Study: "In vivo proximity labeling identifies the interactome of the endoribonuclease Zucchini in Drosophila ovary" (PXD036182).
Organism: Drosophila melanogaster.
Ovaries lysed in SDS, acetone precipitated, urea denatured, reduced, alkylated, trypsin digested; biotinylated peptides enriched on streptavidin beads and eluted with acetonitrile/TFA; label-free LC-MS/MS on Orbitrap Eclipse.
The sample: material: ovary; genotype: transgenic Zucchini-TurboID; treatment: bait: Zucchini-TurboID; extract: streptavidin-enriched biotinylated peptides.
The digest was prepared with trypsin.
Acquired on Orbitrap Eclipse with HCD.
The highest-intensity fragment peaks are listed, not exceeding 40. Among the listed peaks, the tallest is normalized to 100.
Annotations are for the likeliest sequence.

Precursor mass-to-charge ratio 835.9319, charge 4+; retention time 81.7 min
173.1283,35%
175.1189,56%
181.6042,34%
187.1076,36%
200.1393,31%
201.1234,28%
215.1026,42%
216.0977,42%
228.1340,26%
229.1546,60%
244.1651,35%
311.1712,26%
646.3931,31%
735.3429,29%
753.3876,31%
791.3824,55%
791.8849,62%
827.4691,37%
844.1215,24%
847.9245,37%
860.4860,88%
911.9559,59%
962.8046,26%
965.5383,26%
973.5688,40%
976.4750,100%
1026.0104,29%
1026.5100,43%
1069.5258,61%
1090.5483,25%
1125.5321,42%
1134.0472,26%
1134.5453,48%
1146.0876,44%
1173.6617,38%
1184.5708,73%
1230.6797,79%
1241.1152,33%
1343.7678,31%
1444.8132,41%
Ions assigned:
| m/z | ion |
|---|---|
| 175.1189 | y(1) |
| 311.1712 | y(5)++ |
| 791.3824 | y(12)++ |
| 847.9245 | y(13)++ |
| 911.9559 | y(14)++ |
| 976.4750 | y(15)++ |
| 1026.0104 | y(16)++ |
| 1069.5258 | y(17)++ |
| 1134.0472 | y(18)++ |
| 1184.5708 | y(19)++ |
| 1241.1152 | y(20)++ |
| 215.1026 | b(2) |
| 860.4860 | b(8) |
| 973.5688 | b(9) |
| 1125.5321 | y(18)-NH3++ |
| 187.1076 | a(2) |
| 200.1393 | int. KA |
| 791.8849 | y(12)++ isotope |
| 1026.5100 | y(16)++ isotope |
| 1134.5453 | y(18)++ isotope |
Proposed peptide: DVLKAGYIITESVEQLLC[Carbamidomethyl]QKC[Carbamidomethyl]DRFLADR
Estimated confidence: 90%
Modified residues: carbamidomethylation on C18 and carbamidomethylation on C21 | Error: +0.9 ppm | Intensity explained: 58% | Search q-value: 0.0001 | From protein: Methionine--tRNA ligase, cytoplasmic (MetRS, A1ZBE9) | Location: 362-389 | Organism: Drosophila melanogaster